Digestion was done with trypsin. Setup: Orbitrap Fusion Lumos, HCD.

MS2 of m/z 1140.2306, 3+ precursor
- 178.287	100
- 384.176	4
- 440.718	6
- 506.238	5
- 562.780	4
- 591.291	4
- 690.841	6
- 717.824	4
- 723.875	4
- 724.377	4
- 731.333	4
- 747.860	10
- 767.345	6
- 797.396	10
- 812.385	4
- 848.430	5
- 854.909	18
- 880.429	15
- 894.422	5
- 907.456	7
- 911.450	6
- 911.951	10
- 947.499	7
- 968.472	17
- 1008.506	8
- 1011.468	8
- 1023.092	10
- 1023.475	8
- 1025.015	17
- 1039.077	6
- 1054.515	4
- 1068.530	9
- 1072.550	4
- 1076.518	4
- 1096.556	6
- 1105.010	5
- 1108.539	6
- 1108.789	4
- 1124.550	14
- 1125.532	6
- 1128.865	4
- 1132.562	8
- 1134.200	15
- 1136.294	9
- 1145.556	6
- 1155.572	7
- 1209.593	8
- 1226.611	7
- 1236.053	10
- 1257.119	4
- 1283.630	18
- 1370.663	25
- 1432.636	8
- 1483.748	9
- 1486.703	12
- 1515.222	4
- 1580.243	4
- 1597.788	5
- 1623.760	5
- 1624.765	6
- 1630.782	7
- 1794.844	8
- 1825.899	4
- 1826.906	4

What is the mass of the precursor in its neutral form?
Evaluating 3 × (m/z − 1.00728) gives 3417.670 Da.

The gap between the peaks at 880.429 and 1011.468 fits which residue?
Gap: 131.039 | Match: methionine (M) | Residue mass: 131.040

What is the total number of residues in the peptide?
33 residues in total.

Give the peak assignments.
mz,ion
1370.663,y14
1283.630,y13
854.909,b16++
1025.015,b19++
968.472,b18++
880.429,b8
1124.550,b10
797.396,b15++
747.860,b14++
911.951,b17++ M+1
1068.530,b20++
1483.748,y15
1209.593,y12-NH3
1008.506,y10
1132.562,b22++
1011.468,b9
1155.572,y11
1226.611,y12
907.456,y9
767.345,b7
690.841,b13++
911.450,b17++
440.718,b8++
1096.556,a10
506.238,b9++
1597.788,y16
1826.906,y18 M+1
591.291,b11++
562.780,b10++
384.176,b7++
1580.243,b31++
1825.899,y18

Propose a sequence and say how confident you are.
REAEGSHIMLGAQNVDLNLSGAFTGETSAAMLK
Probability: 0.99
Likely also present: RYPEVNASIDGDDVVYHNYFDVSMAVSTPR, charge 3, m/z 1139.54; its peaks: y8 848.430, y9 947.499, b10 1145.556, b13 1432.636, y13 1486.703, y14 1623.760, b15 1630.782